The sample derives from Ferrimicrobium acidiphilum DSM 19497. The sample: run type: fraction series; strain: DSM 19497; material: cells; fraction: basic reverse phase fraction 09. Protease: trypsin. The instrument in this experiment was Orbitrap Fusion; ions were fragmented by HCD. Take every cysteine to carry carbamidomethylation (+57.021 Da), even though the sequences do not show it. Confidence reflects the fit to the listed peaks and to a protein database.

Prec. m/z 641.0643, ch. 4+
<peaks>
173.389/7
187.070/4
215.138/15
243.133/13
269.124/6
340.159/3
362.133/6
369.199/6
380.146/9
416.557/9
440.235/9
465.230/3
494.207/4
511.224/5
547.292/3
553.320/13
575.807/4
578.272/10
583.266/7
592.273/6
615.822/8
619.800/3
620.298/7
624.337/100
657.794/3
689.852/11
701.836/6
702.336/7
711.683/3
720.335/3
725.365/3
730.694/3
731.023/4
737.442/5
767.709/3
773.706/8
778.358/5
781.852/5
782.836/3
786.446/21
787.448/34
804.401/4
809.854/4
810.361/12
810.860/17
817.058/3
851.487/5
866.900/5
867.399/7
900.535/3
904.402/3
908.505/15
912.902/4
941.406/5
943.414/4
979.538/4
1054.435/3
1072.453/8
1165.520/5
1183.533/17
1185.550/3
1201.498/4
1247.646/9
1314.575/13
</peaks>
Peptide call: LEEGPGHYAGTAMPGNAGNIALAGHR
Confidence: 99%
Modifications: none
Formula: C109H169N35O35S
Precursor error: +1.6 ppm
Intensity explained: 62%
Protein: Sortase family protein (FEAC_29100, A0A0D8FPY8)
Location: 93-118
Organism: Ferrimicrobium acidiphilum
Precursor neutral mass: 2560.228 Da
Matched peaks:
187.070  int EG
215.138  a2
243.133  b2
269.124  int PGN
340.159  int PGNA
369.199  y3
416.557  y13 3+
440.235  y4
511.224  int PGNAGN
547.292  y11 2+
553.320  y5
575.807  y12 2+
583.266  b6
592.273  b12 2+
615.822  y13-NH3 2+
624.337  y13 2+
657.794  b13 2+
689.852  y14 2+
711.683  y22 3+
720.335  b7
725.365  y15 2+
730.694  y23 3+
731.023  y23 3+ M+1
737.442  y7
773.706  y24 3+
782.836  b16-H2O 2+
804.401  y17 2+
851.487  y8
908.505  y9
912.902  b19 2+
979.538  y10
1165.520  b12-H2O
1183.533  b12
1185.550  b25-NH3 2+
1247.646  y13
1314.575  b13